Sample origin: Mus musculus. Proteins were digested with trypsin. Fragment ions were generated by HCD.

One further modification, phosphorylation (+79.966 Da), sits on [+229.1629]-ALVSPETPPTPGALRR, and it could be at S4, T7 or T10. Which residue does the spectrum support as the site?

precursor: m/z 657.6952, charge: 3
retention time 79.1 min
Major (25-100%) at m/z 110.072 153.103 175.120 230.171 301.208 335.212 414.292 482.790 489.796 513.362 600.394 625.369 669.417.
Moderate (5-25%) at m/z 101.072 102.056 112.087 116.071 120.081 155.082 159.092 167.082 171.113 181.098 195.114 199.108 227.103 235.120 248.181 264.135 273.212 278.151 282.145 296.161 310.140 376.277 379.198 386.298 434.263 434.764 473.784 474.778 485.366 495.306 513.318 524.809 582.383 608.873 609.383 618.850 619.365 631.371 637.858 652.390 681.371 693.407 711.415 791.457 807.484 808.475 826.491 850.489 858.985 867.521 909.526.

Position of the modification: T7. Written out: [+229.1629]-ALVSPET[+79.9663]PPTPGALRR. ion(s): b4 at 600.394 and b6 at 826.491 | fits: T7 | does not fit: S4. Ion evidence (y8^2 at 434.263, y9^2 at 482.790 and y8 at 867.521) fits T7, not T10.

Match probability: 99%
Fragment annotation: 102.056 (E immonium) | 112.087 (R-17 immonium) | 155.082 (int PG) | 171.113 (int PT-28) | 175.120 (y1) | 181.098 (int PT-18) | 195.114 (int PP) | 199.108 (int PT) | 227.103 (int PE) | 230.171 (cleaved tag) | 273.212 (a1) | 278.151 (int PPT-18) | 296.161 (int PPT) | 301.208 (b1) | 335.212 (y6^2) | 386.298 (a2) | 414.292 (b2) | 434.263 (y8^2) | 473.784 (y9-18^2) | 482.790 (y9^2) | 485.366 (a3) | 495.306 (int PGALR) | 513.362 (b3) | 582.383 (b4-18) | 600.394 (b4) | 652.390 (y6-17) | 669.417 (y6) | 808.475 (b6-18) | 826.491 (b6) | 850.489 (y8-17) | 867.521 (y8) | 909.526 (b7-98)